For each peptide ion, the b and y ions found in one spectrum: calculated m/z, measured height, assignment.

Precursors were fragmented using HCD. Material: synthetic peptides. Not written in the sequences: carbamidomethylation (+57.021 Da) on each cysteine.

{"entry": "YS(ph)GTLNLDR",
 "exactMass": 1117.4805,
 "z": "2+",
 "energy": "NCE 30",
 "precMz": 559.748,
 "mz_array": [175.119, 290.146, 315.682, 331.069, 403.230, 517.273, 630.357, 731.405, 788.426, 955.424],
 "intensity_array": [56, 27, 7, 27, 32, 100, 88, 57, 83, 24],
 "assignment": ["y1", "y2", "y5++", "b2", "y3", "y4", "y5", "y6", "y7", "y8"]}

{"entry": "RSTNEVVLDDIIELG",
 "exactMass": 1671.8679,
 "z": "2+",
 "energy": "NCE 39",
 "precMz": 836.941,
 "mz_array": [189.123, 244.140, 393.709, 450.251, 459.231, 588.274, 659.361, 687.342, 786.410, 899.495, 1014.521, 1129.548, 1214.651, 1242.632, 1355.717, 1484.759],
 "intensity_array": [7, 2, 7, 2, 2, 18, 3, 26, 33, 7, 14, 100, 2, 20, 2, 4],
 "assignment": ["y2", "b2", "b7++", "b8++", "b4", "b5", "y6", "b6", "b7", "b8", "b9", "b10", "y11", "b11", "b12", "b13"]}

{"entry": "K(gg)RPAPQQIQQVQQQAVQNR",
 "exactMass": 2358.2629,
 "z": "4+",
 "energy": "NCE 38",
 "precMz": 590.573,
 "mz_array": [175.119, 258.648, 284.172, 289.162, 332.698, 345.202, 387.888, 396.727, 399.246, 417.220, 460.757, 516.289, 517.299, 567.336, 581.328, 587.326, 645.357, 664.389, 694.891, 715.385, 792.448, 843.443, 920.506, 922.498, 971.502, 1033.590, 1070.570, 1161.649, 1198.629],
 "intensity_array": [17, 3, 3, 15, 12, 3, 3, 23, 17, 43, 70, 62, 51, 59, 27, 100, 25, 4, 9, 53, 39, 55, 39, 5, 26, 23, 5, 10, 4],
 "assignment": ["y1", "y4++", "b4++", "y2", "b5++", "b8+++", "b9+++", "b6++", "b2", "y3", "b7++", "y4", "b8++", "b4", "b9++", "y5", "b10++", "b5", "b11++", "y6", "b6", "y7", "b7", "b15++", "y8", "b8", "y9", "b9", "y10"]}

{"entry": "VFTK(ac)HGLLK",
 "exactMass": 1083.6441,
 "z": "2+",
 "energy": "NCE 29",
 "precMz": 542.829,
 "mz_array": [147.113, 247.144, 260.197, 419.761, 430.302, 493.295, 567.361, 655.356, 712.378, 737.467, 825.462, 838.515, 938.546, 985.583],
 "intensity_array": [77, 27, 34, 55, 24, 96, 36, 8, 10, 24, 28, 100, 34, 26],
 "assignment": ["y1", "b2", "y2", "y7++", "y4", "y8++", "y5", "b5", "b6", "y6", "b7", "y7", "b8", "y8"]}

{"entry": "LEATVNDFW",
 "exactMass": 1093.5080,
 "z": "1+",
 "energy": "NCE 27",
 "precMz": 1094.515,
 "mz_array": [205.097, 243.134, 314.171, 352.166, 415.219, 467.193, 514.287, 581.235, 628.330, 680.304, 743.357, 781.352, 852.389, 890.425],
 "intensity_array": [18, 56, 56, 65, 74, 11, 48, 33, 29, 25, 100, 10, 14, 30],
 "assignment": ["y1", "b2", "b3", "y2", "b4", "y3", "b5", "y4", "b6", "y5", "b7", "y6", "y7", "b8"]}

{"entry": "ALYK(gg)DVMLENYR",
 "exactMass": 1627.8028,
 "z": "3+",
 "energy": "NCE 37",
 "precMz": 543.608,
 "mz_array": [175.119, 185.128, 338.182, 452.225, 581.268, 589.300, 590.330, 694.352, 705.357, 804.425, 825.392, 924.461, 935.466, 1039.488, 1281.626],
 "intensity_array": [21, 19, 12, 43, 82, 2, 2, 100, 5, 9, 55, 25, 5, 50, 2],
 "assignment": ["y1", "b2", "y2", "y3", "y4", "b9++", "b4", "y5", "b5", "b6", "y6", "y7", "b7", "y8", "y9"]}

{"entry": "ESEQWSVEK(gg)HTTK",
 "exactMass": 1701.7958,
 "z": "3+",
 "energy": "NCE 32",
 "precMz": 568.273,
 "mz_array": [147.113, 217.082, 248.160, 349.208, 364.706, 429.227, 478.762, 486.267, 522.278, 615.317, 679.347, 728.405, 743.868, 787.384, 857.448, 956.516, 1043.548, 1229.627],
 "intensity_array": [19, 17, 14, 18, 8, 16, 24, 29, 100, 79, 10, 30, 10, 10, 55, 22, 36, 8],
 "assignment": ["y1", "b2", "y2", "y3", "y5++", "y6++", "y7++", "y4", "y8++", "y9++", "y10++", "y5", "y11++", "y12++", "y6", "y7", "y8", "y9"]}

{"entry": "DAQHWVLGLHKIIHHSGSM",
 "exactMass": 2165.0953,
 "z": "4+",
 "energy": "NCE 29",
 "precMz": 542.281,
 "mz_array": [150.058, 187.071, 237.090, 315.130, 319.638, 369.172, 381.144, 382.866, 425.714, 439.568, 452.189, 454.225, 477.263, 505.266, 518.203, 550.307, 572.312, 573.795, 579.296, 595.994, 617.998, 625.004, 630.338, 638.268, 643.344, 644.011, 658.848, 660.684, 673.022, 684.363, 699.886, 715.390, 737.337, 756.428, 764.924, 768.346, 824.957, 850.421, 857.964, 881.430, 907.442, 1009.525, 1020.526],
 "intensity_array": [70, 17, 14, 3, 4, 7, 3, 1, 4, 4, 9, 3, 11, 10, 7, 3, 3, 13, 4, 11, 19, 7, 7, 14, 7, 21, 60, 13, 100, 7, 4, 49, 23, 7, 4, 3, 3, 3, 4, 3, 3, 3, 1],
 "assignment": ["y1", "b2", "y2", "b3", "b5++", "b6++", "y4", "y10+++", "b7++", "y12+++", "b4", "b8++", "y13+++", "y9++", "y5", "b14+++", "y15+++", "y10++", "b10++", "b15+++", "y16+++", "b16+++", "y11++", "b5", "b11++", "b17+++", "y12++", "y17+++", "b18+++", "y18+++", "b12++", "y13++", "b6", "b13++", "y14++", "y7", "b14++", "b7", "y15++", "y8", "b8", "y9", "b9"]}

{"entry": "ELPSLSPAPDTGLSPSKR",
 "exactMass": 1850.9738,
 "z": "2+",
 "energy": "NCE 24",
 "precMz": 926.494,
 "mz_array": [613.330, 627.335, 656.846, 805.431, 845.484, 1057.564, 1225.654, 1312.686],
 "intensity_array": [9, 13, 9, 100, 9, 13, 48, 22],
 "assignment": ["y12++", "b6", "y13++", "y16++", "y8", "y10", "y12", "y13"]}

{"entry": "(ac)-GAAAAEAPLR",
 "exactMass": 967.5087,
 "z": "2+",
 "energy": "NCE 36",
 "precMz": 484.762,
 "mz_array": [171.076, 175.119, 242.114, 288.203, 313.151, 384.188, 385.256, 456.293, 585.336, 656.373, 727.410, 798.447],
 "intensity_array": [80, 27, 100, 3, 43, 8, 23, 64, 49, 83, 61, 8],
 "assignment": ["b2", "y1", "b3", "y2", "b4", "b5", "y3", "y4", "y5", "y6", "y7", "y8"]}

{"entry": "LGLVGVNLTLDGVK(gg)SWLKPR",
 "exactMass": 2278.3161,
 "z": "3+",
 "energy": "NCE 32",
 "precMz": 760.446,
 "mz_array": [171.113, 175.119, 272.172, 284.197, 400.267, 513.351, 592.849, 650.362, 699.430, 706.904, 757.428, 786.462, 813.970, 870.991, 920.526, 940.536, 949.036, 998.571, 1028.600, 1083.623, 1184.690, 1299.717, 1412.801, 1513.849],
 "intensity_array": [11, 4, 21, 39, 9, 4, 11, 6, 5, 10, 26, 16, 15, 41, 16, 9, 100, 36, 11, 12, 16, 14, 6, 8],
 "assignment": ["b2", "y1", "y2", "b3", "y3", "y4", "y9++", "y10++", "y5", "y11++", "y12++", "y6", "y13++", "y14++", "y15++", "b17++", "y16++", "y17++", "y7", "y19++", "y9", "y10", "y11", "y12"]}

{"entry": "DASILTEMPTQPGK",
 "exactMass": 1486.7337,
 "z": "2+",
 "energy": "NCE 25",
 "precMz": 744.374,
 "mz_array": [147.113, 187.071, 204.134, 274.103, 301.187, 387.187, 429.246, 500.271, 601.319, 627.346, 651.342, 730.362, 758.387, 861.402, 887.429, 988.477, 1101.561, 1187.561, 1214.645],
 "intensity_array": [5, 5, 4, 30, 89, 29, 3, 12, 8, 65, 3, 13, 59, 15, 42, 100, 80, 4, 3],
 "assignment": ["y1", "b2", "y2", "b3", "y3", "b4", "y4", "b5", "b6", "y6", "y12++", "b7", "y7", "b8", "y8", "y9", "y10", "b11", "y11"]}

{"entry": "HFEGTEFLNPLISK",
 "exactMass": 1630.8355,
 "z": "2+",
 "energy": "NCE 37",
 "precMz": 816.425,
 "mz_array": [147.113, 234.145, 285.135, 347.229, 414.177, 424.682, 460.313, 471.199, 481.224, 538.246, 557.366, 572.246, 586.772, 671.409, 701.289, 784.493, 848.357, 931.561, 961.441, 1075.484, 1172.537, 1218.673, 1285.621, 1347.715, 1494.784],
 "intensity_array": [22, 67, 100, 33, 12, 11, 6, 5, 8, 3, 50, 8, 7, 8, 41, 3, 56, 2, 27, 57, 2, 3, 4, 3, 1],
 "assignment": ["y1", "y2", "b2", "y3", "b3", "b7++", "y4", "b4", "b8++", "b9++", "y5", "b5", "b10++", "y6", "b6", "y7", "b7", "y8", "b8", "b9", "b10", "y11", "b11", "y12", "y13"]}

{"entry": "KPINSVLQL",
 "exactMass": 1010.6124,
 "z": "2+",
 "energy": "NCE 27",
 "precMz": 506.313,
 "mz_array": [132.102, 226.155, 260.160, 320.195, 339.239, 373.245, 376.737, 440.766, 453.282, 540.314, 639.382, 752.466, 880.525],
 "intensity_array": [25, 2, 19, 11, 6, 5, 9, 4, 2, 14, 100, 100, 42],
 "assignment": ["y1", "b2", "y2", "b6++", "b3", "y3", "b7++", "b8++", "b4", "b5", "b6", "b7", "b8"]}